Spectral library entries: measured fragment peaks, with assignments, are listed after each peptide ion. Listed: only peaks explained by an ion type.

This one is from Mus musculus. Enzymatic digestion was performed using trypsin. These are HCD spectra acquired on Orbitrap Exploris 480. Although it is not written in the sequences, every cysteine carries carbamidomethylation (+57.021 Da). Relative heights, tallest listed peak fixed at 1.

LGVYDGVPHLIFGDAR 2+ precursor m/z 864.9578
1025.551	1.000 y9+
246.156	0.354 y2+
1181.634	0.132 y11+
791.441	0.122 y7+
136.075	0.121 Imm-Y
513.281	0.117 y9++
678.357	0.113 y6+
235.119	0.111 internal PH
565.271	0.103 y5+
1296.668	0.101 y12+
175.119	0.084 y1+
110.071	0.084 Imm-H
270.181	0.072 b3+
928.500	0.061 y8+
120.081	0.058 Imm-F
336.118	0.058 internal YDG
1459.743	0.054 y13+
435.186	0.049 internal GVYD
171.113	0.048 b2+
348.202	0.042 internal PHL
1008.527	0.040 y9-NH3+
Assignment confidence: very strong, 99%

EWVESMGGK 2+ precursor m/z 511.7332
261.156	1.000 y3+
129.102	0.832 y1-H2O+
147.113	0.457 y1+
130.086	0.230 y1-NH3+
244.129	0.224 y3-NH3+
608.268	0.186 y6+
479.224	0.179 y5+
707.337	0.127 y7+
Assignment confidence: very strong, 99%

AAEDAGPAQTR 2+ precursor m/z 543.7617
629.336	1.000 y6+
700.374	0.675 y7+
572.315	0.649 y5+
815.400	0.561 y8+
143.081	0.455 b2+
115.087	0.413 a2+
175.119	0.299 y1+
944.443	0.235 y9+
316.114	0.170 internal AED
286.660	0.131 y5++
276.166	0.114 y2+
245.075	0.107 internal ED
201.086	0.106 internal AE
298.104	0.083 internal AED-H2O
404.225	0.081 y3+
Assignment confidence: very strong, 99%